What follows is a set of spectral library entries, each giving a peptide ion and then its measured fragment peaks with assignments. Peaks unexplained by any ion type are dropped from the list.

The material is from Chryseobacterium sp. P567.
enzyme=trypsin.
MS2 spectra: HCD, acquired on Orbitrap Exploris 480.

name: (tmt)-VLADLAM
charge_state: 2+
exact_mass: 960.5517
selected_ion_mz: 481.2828
mass_to_charge: [150.058,221.095,230.170,301.243,329.238,442.322,513.359,628.385,713.475,741.469,812.505]
i: [33,7,4,4,9,8,7,100,4,20,4]
ann: ["y(1)","y(2)","whole tag","a(1)","b(1)","b(2)","b(3)","b(4)","a(5)","b(5)","b(6)"]
Match confidence: confident, 99%

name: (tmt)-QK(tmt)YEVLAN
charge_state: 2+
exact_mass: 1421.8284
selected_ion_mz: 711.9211
mass_to_charge: [133.061,157.133,185.128,187.071,204.098,230.170,330.233,358.228,504.299,553.833,610.375,645.894,702.916,703.407,715.487,878.550,979.596,1007.590,1048.585,1065.623,1078.665,1106.660,1219.745]
i: [9,1,3,4,6,15,2,4,100,83,68,31,3,42,2,2,2,12,1,4,3,8,3]
ann: ["y(1)","internal-LA-CO","internal-LA","y(2)-NH3","y(2)","whole tag","a(1)","b(1)","b(4) 2+","b(5) 2+","b(6) 2+","b(7) 2+","parent-H2O 2+","parent-NH3 2+","b(2)","b(3)","a(4)","b(4)","y(7)-NH3","y(7)","a(5)","b(5)","b(6)"]
Match confidence: confident, 99%

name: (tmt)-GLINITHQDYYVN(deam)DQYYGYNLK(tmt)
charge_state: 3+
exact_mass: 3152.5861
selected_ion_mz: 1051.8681
mass_to_charge: [110.071,136.075,230.170,244.093,266.125,287.193,372.281,376.276,381.154,400.277,407.156,480.795,482.199,489.360,489.801,513.359,553.830,602.832,603.403,611.343,627.402,692.874,712.493,740.485,766.465,774.405,815.437,823.484,823.942,841.532,881.456,929.960,938.968,978.595,986.553,1003.000,1149.620,1221.670,1260.636,1277.670,1392.703,1490.698,1507.734,1606.808,1607.799]
i: [36,18,19,7,5,5,6,32,5,10,9,8,5,15,13,8,24,9,23,100,31,57,9,32,9,25,5,48,12,49,8,6,13,12,37,5,14,5,7,8,5,5,17,6,7]
ann: ["imm(H)","imm(Y)","whole tag","internal-QD","internal-HQ","b(1)","a(2)","y(1)","internal-HQD","b(2)","internal-QDY","b(7)-H2O 2+","internal-THQD","y(2)","b(7) 2+","b(3)","b(8) 2+","b(9)-NH3 2+","y(3)","b(9) 2+","b(4)","b(10) 2+","a(5)","b(5)","y(4)","b(11) 2+","b(12)-NH3 2+","y(5)","b(12) 2+","b(6)","b(13) 2+","b(14)-H2O 2+","b(14) 2+","b(7)","y(6)","b(15) 2+","y(7)","b(9)","y(8)-NH3","y(8)","y(9)","y(10)-NH3","y(10)","y(11)","y(11) isotope"]
Match confidence: confident, 99%

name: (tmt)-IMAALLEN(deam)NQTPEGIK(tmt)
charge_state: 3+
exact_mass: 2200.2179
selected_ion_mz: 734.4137
mass_to_charge: [199.108,212.103,227.102,230.077,230.113,230.170,243.134,284.124,315.259,341.109,343.254,358.135,359.119,376.276,386.742,474.295,489.359,545.331,546.381,588.375,616.368,657.414,675.423,701.457,729.452,754.466,772.475,814.537,842.536,873.523,943.584,971.578,1001.582,1086.610,1200.650,1310.698,1311.702]
i: [9,3,10,6,3,21,4,8,6,10,11,5,3,41,20,10,9,18,40,3,57,4,21,5,79,3,100,3,36,10,2,26,2,6,6,2,3]
ann: ["internal-TP","internal-QT-H2O","internal-PE","internal-N(deam)N","internal-QT","whole tag","internal-LE","internal-PEG","a(1)","internal-EN(deam)N-H2O","b(1)","internal-N(deam)NQ","internal-EN(deam)N","y(1)","y(5) 2+","b(2)","y(2)","b(3)","y(3)","a(4)","b(4)","y(4)-H2O","y(4)","a(5)","b(5)","y(5)-H2O","y(5)","a(6)","b(6)","y(6)","a(7)","b(7)","y(7)","b(8)","b(9)","b(10)-H2O","b(10)-H2O isotope"]
Match confidence: probable, 90%
Alternatives: (tmt)-IMAALLENN(deam)QTPEGIK(tmt) [unlikely, 10%]

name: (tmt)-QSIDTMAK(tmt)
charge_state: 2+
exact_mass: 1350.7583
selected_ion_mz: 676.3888
mass_to_charge: [230.170,330.234,358.229,376.276,445.261,447.313,558.344,578.353,667.378,667.876,673.371,679.401,774.418,794.427,905.458,907.512,976.495,994.542]
i: [91,16,26,100,16,16,9,11,9,11,39,36,14,18,14,8,14,27]
ann: ["whole tag","a(1)","b(1)","y(1)","b(2)","y(2)","b(3)","y(3)","parent-H2O 2+","parent-NH3 2+","b(4)","y(4)","b(5)","y(5)","b(6)","y(6)","b(7)","y(7)"]
Match confidence: confident, 99%

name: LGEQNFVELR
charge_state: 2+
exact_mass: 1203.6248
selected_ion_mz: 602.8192
mass_to_charge: [120.081,143.118,158.092,159.076,171.113,175.119,187.071,229.118,234.123,240.098,243.109,258.108,262.118,271.176,272.160,288.203,297.119,300.155,315.130,361.187,390.177,399.235,400.218,417.245,428.214,444.242,489.271,499.286,516.313,525.230,663.382,760.398,777.424,788.391,887.472,888.456,905.482,1016.515,1034.522,1073.536,1074.520,1091.546]
i: [20,16,11,14,44,56,23,5,6,18,9,9,9,11,5,84,5,15,11,6,4,7,5,56,7,11,9,4,72,4,65,17,100,5,7,35,57,5,21,5,15,88]
ann: ["imm(F)","a(2)","y(1)-NH3","internal-GE-CO","b(2)","y(1)","internal-GE","internal-VE","internal-NF-CO","internal-EQ-H2O","internal-QN","internal-EQ","internal-NF","y(2)-NH3","a(3)","y(2)","internal-GEQ-H2O","b(3)","internal-GEQ","internal-NFV","internal-QNF","y(3)-H2O","y(3)-NH3","y(3)","b(4)","y(7)-H2O 2+","internal-FVEL","y(4)-NH3","y(4)","b(5)-NH3","y(5)","y(6)-NH3","y(6)","b(7)","y(7)-H2O","y(7)-NH3","y(7)","y(8)-H2O","y(8)","y(9)-H2O","y(9)-NH3","y(9)"]
Match confidence: confident, 99%